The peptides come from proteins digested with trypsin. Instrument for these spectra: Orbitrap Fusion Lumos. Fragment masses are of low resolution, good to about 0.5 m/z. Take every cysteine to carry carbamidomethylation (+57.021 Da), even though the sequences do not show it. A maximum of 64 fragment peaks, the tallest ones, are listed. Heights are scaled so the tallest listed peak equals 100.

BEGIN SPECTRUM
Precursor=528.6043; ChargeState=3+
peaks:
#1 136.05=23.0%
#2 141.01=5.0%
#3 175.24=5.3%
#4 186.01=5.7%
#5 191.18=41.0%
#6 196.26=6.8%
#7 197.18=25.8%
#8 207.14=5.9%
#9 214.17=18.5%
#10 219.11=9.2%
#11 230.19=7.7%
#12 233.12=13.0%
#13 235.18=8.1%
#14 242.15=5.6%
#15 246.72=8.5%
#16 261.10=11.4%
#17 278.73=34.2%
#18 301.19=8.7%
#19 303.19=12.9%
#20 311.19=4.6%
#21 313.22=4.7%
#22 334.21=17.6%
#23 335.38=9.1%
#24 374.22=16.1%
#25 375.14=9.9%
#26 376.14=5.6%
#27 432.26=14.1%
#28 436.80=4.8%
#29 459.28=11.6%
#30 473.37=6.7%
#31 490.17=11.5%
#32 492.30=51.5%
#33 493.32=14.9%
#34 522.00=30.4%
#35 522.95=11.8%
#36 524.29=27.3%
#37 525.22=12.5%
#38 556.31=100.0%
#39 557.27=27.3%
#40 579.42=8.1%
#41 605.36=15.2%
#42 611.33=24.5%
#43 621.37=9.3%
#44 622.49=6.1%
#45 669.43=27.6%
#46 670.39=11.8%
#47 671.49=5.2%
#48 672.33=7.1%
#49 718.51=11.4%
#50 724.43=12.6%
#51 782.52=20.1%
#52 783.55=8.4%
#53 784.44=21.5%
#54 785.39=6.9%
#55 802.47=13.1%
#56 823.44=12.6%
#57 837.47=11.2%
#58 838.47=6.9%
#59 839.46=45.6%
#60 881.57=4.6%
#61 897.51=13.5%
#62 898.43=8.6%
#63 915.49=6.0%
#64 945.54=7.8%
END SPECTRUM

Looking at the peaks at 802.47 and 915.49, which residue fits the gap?
A residue mass of 113.08, that of leucine or isoleucine (L/I), matches the observed gap of 113.02.

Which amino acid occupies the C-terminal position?
Arginine, written R.

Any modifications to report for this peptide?
Yes. Mods: oxidation on M12.

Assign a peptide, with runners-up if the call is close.
QLANDPYLLPHM(ox)R
Certainty: near certain, 98%

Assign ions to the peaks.
y(1) at 175.24, y(3) at 459.28, y(3)++ at 230.19, y(4) at 556.31, y(4)++ at 278.73, y(5) at 669.43, y(6) at 782.52, y(7) at 945.54, y(7)++ at 473.37, y(8)++ at 522.00, y(9)++ at 579.42, b(2) at 242.15, b(3) at 313.22, b(7) at 802.47, b(8) at 915.49, b(5)-H2O at 524.29, b(6)-H2O at 621.37, b(6)-H2O++ at 311.19, b(7)-H2O at 784.44, b(8)-H2O at 897.51, a(2) or b(4)++ at 214.17, immonium Y at 136.05, b(5)-H2O isotope at 525.22, y(4) isotope at 557.27, y(5) isotope at 670.39, y(6) isotope at 783.55, b(8)-H2O isotope at 898.43

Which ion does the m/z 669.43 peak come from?
m/z 669.43 = y(5); the last 5 residues (LPHMR), charge 1+.

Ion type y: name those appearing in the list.
y1, y3, y4, y5, y6, y7, y8 and y9.